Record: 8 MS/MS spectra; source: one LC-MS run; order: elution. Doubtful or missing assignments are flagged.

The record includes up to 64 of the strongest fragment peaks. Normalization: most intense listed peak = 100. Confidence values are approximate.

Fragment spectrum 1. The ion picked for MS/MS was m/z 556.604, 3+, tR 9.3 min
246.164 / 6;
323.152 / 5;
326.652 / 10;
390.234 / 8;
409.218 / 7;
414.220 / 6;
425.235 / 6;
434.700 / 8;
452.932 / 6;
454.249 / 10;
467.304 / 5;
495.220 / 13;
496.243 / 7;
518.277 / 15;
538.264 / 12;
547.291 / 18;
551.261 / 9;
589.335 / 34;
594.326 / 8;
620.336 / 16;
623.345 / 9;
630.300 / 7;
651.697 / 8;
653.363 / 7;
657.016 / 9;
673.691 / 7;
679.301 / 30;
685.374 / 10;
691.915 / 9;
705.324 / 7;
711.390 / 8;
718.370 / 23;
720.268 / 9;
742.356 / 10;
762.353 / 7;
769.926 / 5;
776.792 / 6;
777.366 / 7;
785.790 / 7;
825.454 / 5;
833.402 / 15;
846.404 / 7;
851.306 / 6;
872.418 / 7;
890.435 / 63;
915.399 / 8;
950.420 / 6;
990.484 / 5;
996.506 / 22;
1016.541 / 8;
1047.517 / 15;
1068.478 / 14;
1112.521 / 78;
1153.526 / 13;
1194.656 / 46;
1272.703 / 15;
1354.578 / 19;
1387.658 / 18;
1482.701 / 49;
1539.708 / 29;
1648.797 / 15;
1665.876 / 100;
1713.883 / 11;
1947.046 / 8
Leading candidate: GQKDSYVGDEAQSKR 99%
Molecular formula: C68H110N22O27
Bonds covered: 8 of 14
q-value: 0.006
Assigned peaks:
mz,ion
890.435,y8
1482.701,y13
589.335,y5
679.301,b6
718.370,y6
1354.578,y12
833.402,y7
390.234,y3
872.418,y8-H2O
950.420,b9

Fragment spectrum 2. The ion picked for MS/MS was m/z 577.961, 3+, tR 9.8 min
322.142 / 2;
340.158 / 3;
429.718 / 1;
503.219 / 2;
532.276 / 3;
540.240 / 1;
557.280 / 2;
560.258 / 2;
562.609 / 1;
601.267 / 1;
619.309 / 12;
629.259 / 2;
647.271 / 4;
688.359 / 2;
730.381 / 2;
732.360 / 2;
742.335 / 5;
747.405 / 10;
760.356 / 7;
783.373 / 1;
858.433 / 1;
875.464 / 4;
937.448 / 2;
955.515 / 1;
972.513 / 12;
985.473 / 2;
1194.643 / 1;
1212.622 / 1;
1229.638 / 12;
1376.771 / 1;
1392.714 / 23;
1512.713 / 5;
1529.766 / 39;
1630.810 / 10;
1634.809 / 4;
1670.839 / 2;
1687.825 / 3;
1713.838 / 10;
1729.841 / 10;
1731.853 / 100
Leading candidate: TTHYGSLPQKSQRTQ 99%
Molecular formula: C73H118N24O25
Bonds covered: 10 of 14
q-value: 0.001
Assigned peaks:
mz,ion
1731.853,precursor
1529.766,y13
1392.714,y12
619.309,y5
1229.638,y11
972.513,y8
747.405,y6
1630.810,y14
760.356,b7
742.335,b7-H2O
875.464,y7
647.271,b6
340.158,b3
532.276,y4
557.280,b10++
732.360,a7
730.381,y6-NH3
629.259,b6-H2O
985.473,b9
503.219,b4
322.142,b3-H2O
1212.622,y11-NH3
858.433,y7-NH3
429.718,y7-NH3++

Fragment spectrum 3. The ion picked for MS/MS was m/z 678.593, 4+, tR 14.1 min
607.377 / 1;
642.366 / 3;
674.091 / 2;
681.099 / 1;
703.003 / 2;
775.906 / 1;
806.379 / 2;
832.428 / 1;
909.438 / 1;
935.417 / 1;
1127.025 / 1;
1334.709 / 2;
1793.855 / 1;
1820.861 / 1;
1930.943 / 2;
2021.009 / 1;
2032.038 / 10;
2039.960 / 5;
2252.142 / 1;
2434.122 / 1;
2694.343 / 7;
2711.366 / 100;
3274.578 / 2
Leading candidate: RNKYEDEINKRTNAENEFVTIK 90%
Molecular formula: C116H187N35O40
Bonds covered: 5 of 21
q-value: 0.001
Assigned peaks:
mz,ion
2711.366,precursor
674.091,precursor-H2O++++
806.379,b6
832.428,y14++
607.377,y5
2021.009,y17
935.417,b7
2434.122,b20-H2O

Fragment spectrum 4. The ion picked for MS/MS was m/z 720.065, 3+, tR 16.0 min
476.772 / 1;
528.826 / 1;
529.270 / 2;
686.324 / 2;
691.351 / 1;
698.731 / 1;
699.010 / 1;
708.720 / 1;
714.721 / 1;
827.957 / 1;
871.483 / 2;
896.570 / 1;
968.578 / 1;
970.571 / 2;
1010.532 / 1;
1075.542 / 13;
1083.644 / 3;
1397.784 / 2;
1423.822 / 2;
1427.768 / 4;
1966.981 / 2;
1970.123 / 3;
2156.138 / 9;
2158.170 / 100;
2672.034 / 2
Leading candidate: STGAAKAVGKVIPELNGKLTGM(ox) 60%
Assigned peaks:
mz,ion
2158.170,precursor
1075.542,y10
1083.644,b12
1970.123,y20
970.571,b11
529.270,y10-H2O++
871.483,b10
1397.784,y13-H2O
476.772,b11-H2O++
698.731,precursor-CH4SO+++
968.578,b20++

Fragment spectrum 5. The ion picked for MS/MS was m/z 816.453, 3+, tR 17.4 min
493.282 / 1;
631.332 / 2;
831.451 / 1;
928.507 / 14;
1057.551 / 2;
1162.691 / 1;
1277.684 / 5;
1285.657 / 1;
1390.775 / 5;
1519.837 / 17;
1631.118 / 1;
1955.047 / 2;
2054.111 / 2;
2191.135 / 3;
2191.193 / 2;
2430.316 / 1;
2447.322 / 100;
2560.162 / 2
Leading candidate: AGKHVPRAVFVDLEPTVIDEVR 90%
Molecular formula: C110H179N31O32
Bonds covered: 9 of 21
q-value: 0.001
Assigned peaks:
mz,ion
2447.322,precursor
1519.837,b14
928.507,y8
1277.684,b12
1390.775,b13
1057.551,y9
1955.047,y17
631.332,y5
2054.111,y18
2191.193,y19
1162.691,b11
493.282,b5
831.451,y7
1285.657,y11

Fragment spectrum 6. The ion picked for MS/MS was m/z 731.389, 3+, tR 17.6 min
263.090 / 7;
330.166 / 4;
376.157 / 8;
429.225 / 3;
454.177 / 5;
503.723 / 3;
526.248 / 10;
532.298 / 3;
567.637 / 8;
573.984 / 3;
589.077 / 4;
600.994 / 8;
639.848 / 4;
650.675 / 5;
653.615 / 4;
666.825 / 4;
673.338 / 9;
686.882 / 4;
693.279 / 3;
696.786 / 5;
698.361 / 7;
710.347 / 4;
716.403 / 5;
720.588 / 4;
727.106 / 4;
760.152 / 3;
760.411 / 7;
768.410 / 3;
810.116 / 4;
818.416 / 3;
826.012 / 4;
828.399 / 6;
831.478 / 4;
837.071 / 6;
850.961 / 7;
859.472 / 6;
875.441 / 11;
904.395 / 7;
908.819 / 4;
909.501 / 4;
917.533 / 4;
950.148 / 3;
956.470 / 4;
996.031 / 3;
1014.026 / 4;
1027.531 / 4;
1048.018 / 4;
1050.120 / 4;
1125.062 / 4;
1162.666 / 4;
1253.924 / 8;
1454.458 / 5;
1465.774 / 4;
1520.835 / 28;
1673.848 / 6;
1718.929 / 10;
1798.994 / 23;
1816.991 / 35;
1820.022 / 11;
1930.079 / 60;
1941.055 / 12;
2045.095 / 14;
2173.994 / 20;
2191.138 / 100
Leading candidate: AGKHVPRAVFVDLEPTVIDE 90%
Molecular formula: C99H158N26O30
Bonds covered: 8 of 19
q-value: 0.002
Assigned peaks:
mz,ion
1930.079,b18
1816.991,b17
1798.994,y16
2045.095,b19
673.338,y6
376.157,y3
760.411,b14++
263.090,y2
850.961,b16-NH3++
859.472,b16++
1162.666,b11
1014.026,b19-H2O++
686.882,b13-H2O++
429.225,int. TVID
532.298,b10++

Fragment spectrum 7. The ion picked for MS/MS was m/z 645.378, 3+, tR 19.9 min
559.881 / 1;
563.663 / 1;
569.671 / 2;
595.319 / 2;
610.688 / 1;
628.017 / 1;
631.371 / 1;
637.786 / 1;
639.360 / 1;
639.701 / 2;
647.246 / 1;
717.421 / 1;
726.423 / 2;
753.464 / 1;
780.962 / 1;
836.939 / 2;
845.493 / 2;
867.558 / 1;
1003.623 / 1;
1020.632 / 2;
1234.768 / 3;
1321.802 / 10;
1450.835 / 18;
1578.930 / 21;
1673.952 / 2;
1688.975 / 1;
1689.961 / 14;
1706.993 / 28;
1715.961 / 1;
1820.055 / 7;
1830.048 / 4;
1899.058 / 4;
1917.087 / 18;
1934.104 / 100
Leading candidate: NIQKESTLHLVLRLRGG 90%
Molecular formula: C84H148N28O24
Bonds covered: 7 of 16
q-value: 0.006
Assigned peaks:
mz,ion
1934.104,precursor
1706.993,y15
1578.930,y14
1450.835,y13
1689.961,y15-NH3
1321.802,y12
1820.055,y16
1234.768,y11
639.701,precursor-NH3+++
845.493,y15-NH3++
569.671,y15+++
1020.632,y9
595.319,b5-H2O
717.421,y13-NH3++
753.464,y7-NH3
1688.975,y15-H2O
639.360,precursor-H2O+++
780.962,y14-H2O++
1003.623,y9-NH3

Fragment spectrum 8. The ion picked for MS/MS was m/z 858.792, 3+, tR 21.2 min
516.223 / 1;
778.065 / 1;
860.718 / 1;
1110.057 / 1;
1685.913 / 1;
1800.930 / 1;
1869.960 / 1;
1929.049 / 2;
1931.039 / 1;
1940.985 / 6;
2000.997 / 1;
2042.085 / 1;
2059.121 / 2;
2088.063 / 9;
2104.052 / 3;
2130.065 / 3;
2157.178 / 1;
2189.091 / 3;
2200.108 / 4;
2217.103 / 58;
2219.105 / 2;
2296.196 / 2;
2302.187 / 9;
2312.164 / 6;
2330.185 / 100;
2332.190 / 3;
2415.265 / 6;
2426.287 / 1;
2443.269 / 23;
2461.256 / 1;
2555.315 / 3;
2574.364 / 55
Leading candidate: (ac)-ASSDIQVKELEKRASGQAFELIL 90%
Molecular formula: C113H188N30O38
Bonds covered: 9 of 22
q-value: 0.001
Assigned peaks:
mz,ion
2330.185,b21
2217.103,b20
2574.364,precursor
2443.269,b22
2088.063,b19
2302.187,a21
1940.985,b18
2415.265,a22
2312.164,b21-H2O
2200.108,b20-NH3
2189.091,a20
2059.121,y18
2426.287,b22-NH3
2461.256,y22
1869.960,b17
2042.085,y18-NH3
1685.913,y15-H2O
1931.039,y17
516.223,b5

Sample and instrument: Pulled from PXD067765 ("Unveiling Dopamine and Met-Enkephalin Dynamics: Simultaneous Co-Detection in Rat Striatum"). Sample origin: Rattus norvegicus. Fast-scan cyclic voltammetry at carbon microelectrodes was used to co-detect dopamine and met-enkephalin release in rat striatal slices under electrical stimulation of varying parameters. Peptides released from slices were captured on C18 microbeads and analysed by mass spectrometry to validate the enkephalin signals. Recorded for this sample: material: striatal slice releasate; extract: C18 microbead capture. Which protease was used? None; the peptides were measured undigested. Acquisition instrument: timsTOF Pro 2.